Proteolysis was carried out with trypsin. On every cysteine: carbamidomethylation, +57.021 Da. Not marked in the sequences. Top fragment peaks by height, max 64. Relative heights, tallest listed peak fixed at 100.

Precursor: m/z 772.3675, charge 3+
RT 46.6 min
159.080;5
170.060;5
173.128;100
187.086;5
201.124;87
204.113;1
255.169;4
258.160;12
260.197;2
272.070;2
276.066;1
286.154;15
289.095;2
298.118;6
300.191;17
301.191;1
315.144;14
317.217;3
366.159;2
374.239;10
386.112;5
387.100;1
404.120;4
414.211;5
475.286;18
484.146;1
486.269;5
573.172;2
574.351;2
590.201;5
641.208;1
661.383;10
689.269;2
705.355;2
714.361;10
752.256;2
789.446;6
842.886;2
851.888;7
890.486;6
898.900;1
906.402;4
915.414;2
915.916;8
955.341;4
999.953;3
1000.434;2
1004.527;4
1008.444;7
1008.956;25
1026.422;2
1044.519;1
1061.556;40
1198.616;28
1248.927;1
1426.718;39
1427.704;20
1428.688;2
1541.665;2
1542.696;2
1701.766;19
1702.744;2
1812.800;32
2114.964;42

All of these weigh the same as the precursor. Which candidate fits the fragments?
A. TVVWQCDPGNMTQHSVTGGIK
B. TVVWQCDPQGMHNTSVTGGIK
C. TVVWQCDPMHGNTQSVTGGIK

The answer is TVVWQCDPMHGNTQSVTGGIK, option C. Match counts for b and y ions: 15 for A, 15 for B and 20 for C.

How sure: almost certain, 99%
Assignments: 173.13 = a_2, 201.12 = b_2, 258.16 = int. VW-CO, 260.20 = y_2, 276.07 = int. CD, 286.15 = int. VW, 289.10 = int. QC, 300.19 = b_3, 315.14 = int. WQ, 317.22 = y_3, 366.16 = int. PMH, 374.24 = y_4, 404.12 = int. QCD, 414.21 = int. VWQ, 475.29 = y_5, 486.27 = b_4, 574.35 = y_6, 590.20 = int. WQCD, 661.38 = y_7, 705.36 = y_14-NH3++, 789.45 = y_8, 890.49 = y_9, 906.40 = y_17-H2O++, 915.41 = y_17++, 999.95 = b_18++, 1004.53 = y_10, 1008.44 = y_18++, 1044.52 = y_11-NH3, 1061.56 = y_11, 1198.62 = y_12, 1426.72 = y_14, 1701.77 = y_16, 1812.80 = y_17-NH3, 2114.96 = y_19